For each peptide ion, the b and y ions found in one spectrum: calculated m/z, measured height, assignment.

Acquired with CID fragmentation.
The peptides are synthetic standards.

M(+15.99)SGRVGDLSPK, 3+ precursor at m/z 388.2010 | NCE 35
122.59 1 y2++
147.11 3 y1
166.10 3 y3++
222.64 10 y4++
224.60 2 b4++
235.07 9 b2
244.17 19 y2
274.14 2 b5++
280.16 7 y5++
302.65 4 b6++
308.67 4 y6++
331.20 35 y3
358.20 4 y7++
360.16 18 b7++
416.70 4 b8++
436.25 2 y8++
444.28 40 y4
448.20 3 b4
460.22 5 b9++
464.76 100 y9++
508.28 62 y10++
508.75 54 b10++
547.27 1 b5
559.31 11 y5
604.29 1 b6
616.33 6 y6
715.40 1 y7
719.31 1 b7
832.40 1 b8
871.50 1 y8
919.43 1 b9

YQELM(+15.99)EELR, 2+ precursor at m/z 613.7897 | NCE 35
175.12 1 y1
288.20 8 y2
292.13 31 b2
347.17 1 y5++
417.25 5 y3
421.17 14 b3
468.23 1 y7++
532.26 8 y8++
534.26 6 b4
546.29 12 y4
681.29 4 b5
693.32 21 y5
806.41 30 y6
810.33 2 b6
935.45 100 y7
939.38 5 b7
1052.46 4 b8
1063.51 1 y8

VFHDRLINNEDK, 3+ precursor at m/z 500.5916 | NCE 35
147.11 1 y1
247.14 8 b2
253.12 2 y4++
262.14 17 y2
310.14 1 y5++
328.17 2 b5++
384.20 11 b3
384.71 11 b6++
391.18 1 y3
423.22 1 y7++
441.25 8 b7++
498.27 1 b8++
505.23 1 y4
555.30 7 b9++
558.79 29 y9++
619.27 15 y5
619.82 44 b10++
627.32 100 y10++
655.33 1 b5
677.33 20 b11++
700.85 18 y11++
732.35 2 y6
768.42 2 b6
845.44 1 y7
881.50 3 b7
995.54 1 b8
1001.54 1 y8
1109.59 1 b9
1116.56 1 y9

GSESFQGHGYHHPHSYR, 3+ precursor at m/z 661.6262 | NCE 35
274.10 2 b3
281.64 3 y4++
330.17 23 y5++
338.18 4 y2
361.14 5 b4
398.70 17 y6++
425.21 18 y3
444.19 2 b9++
467.23 11 y7++
508.20 7 b5
548.76 7 y8++
562.27 22 y4
577.27 35 y9++
594.25 21 b11++
636.26 12 b6
645.80 54 y10++
659.33 7 y5
662.78 1 b12++
674.31 72 y11++
693.28 4 b7
711.30 1 b13++
738.34 41 y12++
779.83 4 b14++
796.38 26 y6
811.87 71 y13++
823.35 4 b15++
830.34 25 b8
855.39 100 y14++
887.36 6 b9
904.88 10 b16++
919.91 16 y15++
933.44 7 y7
1050.43 5 b10
1096.51 4 y8
1153.53 3 y9
1187.49 23 b11
1324.55 7 b12

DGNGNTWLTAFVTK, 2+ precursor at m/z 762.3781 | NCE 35
248.16 16 y2
287.10 3 b3
344.12 6 b4
347.23 26 y3
390.24 1 y7++
458.16 7 b5
483.28 1 y8++
494.30 61 y4
559.21 12 b6
565.33 42 y5
590.82 1 y10++
619.33 1 y11++
666.38 99 y6
676.35 11 y12++
704.86 8 y13++
745.29 53 b7
779.47 98 y7
858.37 15 b8
959.42 10 b9
965.55 100 y8
1030.46 14 b10
1066.59 54 y9
1177.53 14 b11
1180.64 20 y10
1237.66 21 y11
1276.60 20 b12
1351.70 1 y12
1377.64 6 b13
1408.72 1 y13

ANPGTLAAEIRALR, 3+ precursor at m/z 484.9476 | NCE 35
175.12 3 y1
180.12 1 y3++
186.09 100 b2
258.17 1 y4++
283.14 3 b3
288.20 1 y2
314.72 14 y5++
340.16 3 b4
359.24 1 y3
379.24 7 y6++
414.76 14 y7++
441.21 6 b5
450.27 33 y8++
506.82 36 y9++
515.34 1 y4
554.29 3 b6
557.34 23 y10++
583.32 2 b12++
585.85 29 y11++
625.33 82 b7
628.43 1 y5
639.86 1 b13++
691.40 1 y13++
757.47 1 y6
825.41 1 b9
828.51 1 y7
1094.60 1 b11

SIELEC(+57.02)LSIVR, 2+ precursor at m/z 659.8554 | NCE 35
201.12 7 b2
274.19 23 y2
294.20 1 y5++
330.17 16 b3
374.21 3 y6++
387.27 44 y3
438.73 1 y7++
443.25 14 b4
474.30 100 y4
495.28 3 y8++
559.80 49 y9++
572.29 22 b5
587.39 40 y5
616.34 4 y10++
732.32 26 b6
747.42 77 y6
845.41 54 b7
876.46 47 y7
932.44 38 b8
989.54 38 y8
1045.52 12 b9
1118.59 36 y9
1144.59 16 b10
1231.67 1 y10

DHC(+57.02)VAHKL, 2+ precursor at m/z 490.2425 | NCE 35
253.09 16 b2
260.20 8 y2
364.20 2 y6++
397.26 8 y3
413.12 19 b3
424.70 40 b7++
432.73 100 y7++
468.29 12 y4
512.19 3 b4
567.36 5 y5
583.23 4 b5
720.29 7 b6
727.39 12 y6
848.38 1 b7

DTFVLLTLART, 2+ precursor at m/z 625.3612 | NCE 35
217.08 1 b2
276.17 3 y2
347.20 4 y3
364.15 1 b3
443.79 1 y8++
460.29 2 y4
463.22 3 b4
517.32 1 y9++
561.34 4 y5
565.83 100 b10++
576.30 3 b5
674.42 3 y6
689.39 4 b6
787.50 3 y7
790.43 4 b7
886.57 2 y8
903.52 3 b8
974.56 6 b9
1033.64 1 y9
1130.66 3 b10
1134.69 1 y10

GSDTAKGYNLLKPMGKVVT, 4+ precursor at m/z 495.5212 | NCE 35
145.06 3 b2
219.13 1 y2
252.16 1 y5++
260.09 2 b3
287.17 1 y8+++
309.15 1 b7++
318.20 1 y3
324.87 1 y9+++
361.14 6 b4
362.56 3 y10+++
366.21 7 y7++
390.68 3 b8++
400.58 9 y11+++
416.89 1 b12+++
430.26 7 y8++
432.17 3 b5
446.30 3 y4
447.70 6 b9++
449.24 3 b13+++
486.80 100 y9++
492.92 1 b14+++
503.32 1 y5
504.24 3 b10++
511.93 1 b15+++
516.64 9 y14+++
540.32 19 y15+++
543.34 21 y10++
560.27 2 b6
574.00 54 y16+++
587.65 2 b17+++
600.36 27 y11++
612.34 97 y17+++
617.29 1 b7
620.67 12 b18+++
634.36 5 y6
641.35 2 y18+++
673.36 1 b13++
681.89 1 y12++
710.41 3 y13++
731.41 4 y7
774.45 1 y14++
780.35 3 b8
831.44 1 b16++
880.97 1 b17++
894.40 1 b9
972.59 1 y9
1085.68 1 y10
1120.56 1 b11

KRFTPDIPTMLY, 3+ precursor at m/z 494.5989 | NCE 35
143.11 1 b2++
182.08 58 y1
267.16 1 b4++
285.20 1 b2
295.17 13 y2
373.20 1 b6++
426.21 1 y3
429.75 3 b7++
432.27 1 b3
478.27 1 b8++
527.25 1 y4
528.80 5 b9++
533.32 1 b4
594.32 100 b10++
624.31 1 y5
630.37 1 b5
677.35 1 y11++
737.39 1 y6
745.40 1 b6
858.48 1 b7
955.54 1 b8
1056.58 1 b9
1187.62 1 b10